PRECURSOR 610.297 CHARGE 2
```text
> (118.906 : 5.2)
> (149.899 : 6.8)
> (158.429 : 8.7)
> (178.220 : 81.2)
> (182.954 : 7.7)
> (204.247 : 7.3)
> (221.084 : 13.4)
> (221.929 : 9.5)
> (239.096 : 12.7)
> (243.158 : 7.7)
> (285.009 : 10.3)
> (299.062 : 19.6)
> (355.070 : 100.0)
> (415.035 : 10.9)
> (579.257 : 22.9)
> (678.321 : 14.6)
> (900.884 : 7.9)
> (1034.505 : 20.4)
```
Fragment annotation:
579.257	y5
678.321	y6
1034.505	y9
Proposed peptide: NAGGK(gg)VTMDGR
Confidence: 0.90
Modified residues: a diglycine remnant of ubiquitin on K5
Elemental formula: C47H82N18O18S
Theoretical neutral mass: 1218.5775 Da
Bond coverage: 3 of 10
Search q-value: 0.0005
Protein match: Protein phosphatase 1G (PPM1G, O15355)
Position in protein: 379-389
Taxon: Homo sapiens
Precursor neutral mass: 1218.579 Da

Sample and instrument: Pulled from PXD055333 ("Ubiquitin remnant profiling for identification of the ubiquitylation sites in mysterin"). The origin of the sample is Homo sapiens. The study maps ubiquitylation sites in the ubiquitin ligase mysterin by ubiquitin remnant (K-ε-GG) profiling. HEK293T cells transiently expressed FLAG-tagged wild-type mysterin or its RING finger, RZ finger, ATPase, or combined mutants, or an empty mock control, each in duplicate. The digestion used trypsin. Acquisition details: instrument Orbitrap Fusion Lumos, fragmentation HCD.